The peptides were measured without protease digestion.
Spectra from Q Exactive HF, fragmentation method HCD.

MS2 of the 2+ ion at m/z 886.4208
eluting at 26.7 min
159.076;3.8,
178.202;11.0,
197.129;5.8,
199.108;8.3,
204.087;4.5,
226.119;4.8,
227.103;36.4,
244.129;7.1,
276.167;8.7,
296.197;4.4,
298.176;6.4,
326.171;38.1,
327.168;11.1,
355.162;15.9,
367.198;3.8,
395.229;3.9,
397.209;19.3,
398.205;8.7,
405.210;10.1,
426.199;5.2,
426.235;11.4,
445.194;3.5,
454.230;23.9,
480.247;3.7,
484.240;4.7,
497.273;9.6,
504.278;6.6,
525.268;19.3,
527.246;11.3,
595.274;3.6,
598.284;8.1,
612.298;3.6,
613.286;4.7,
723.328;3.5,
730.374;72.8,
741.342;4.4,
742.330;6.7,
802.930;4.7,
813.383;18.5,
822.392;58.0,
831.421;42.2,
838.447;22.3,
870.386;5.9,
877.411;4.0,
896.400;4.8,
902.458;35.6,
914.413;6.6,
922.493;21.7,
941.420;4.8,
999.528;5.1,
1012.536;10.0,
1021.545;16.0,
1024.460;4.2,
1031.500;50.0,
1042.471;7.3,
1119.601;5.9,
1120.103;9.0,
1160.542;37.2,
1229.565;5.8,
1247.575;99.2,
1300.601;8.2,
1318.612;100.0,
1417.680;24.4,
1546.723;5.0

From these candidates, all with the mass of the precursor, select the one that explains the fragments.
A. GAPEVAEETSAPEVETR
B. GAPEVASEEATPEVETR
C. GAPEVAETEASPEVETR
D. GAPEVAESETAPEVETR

Option B, GAPEVASEEATPEVETR. Count of matched b and y ions: 14 for A, 22 for B, 14 for C and 18 for D.

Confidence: confident
Identified fragments:
y2+	276.167
y3+	405.210
y4+	504.278
y6+	730.374
y7+	831.421
y8+	902.458
y9+	1031.500
y10+	1160.542
y11+	1247.575
y12+	1318.612
y13+	1417.680
y14+	1546.723
y15++	822.392
b3+	226.119
b4+	355.162
b5+	454.230
b6+	525.268
b7+	612.298
b8+	741.342
b9+	870.386
b10+	941.420
b11+	1042.471
y11-H2O+	1229.565
y12-H2O+	1300.601
y15-H2O++	813.383
b8-H2O+	723.328
b11-H2O+	1024.460
a4+	327.168
a5+	426.235
a6+	497.273
precursor-H2O++	877.411
internal AS	159.076
internal TP	199.108
internal PE	227.103
internal PEV	326.171
internal APEV	397.209
internal PEVAS	484.240
internal PEVASE	613.286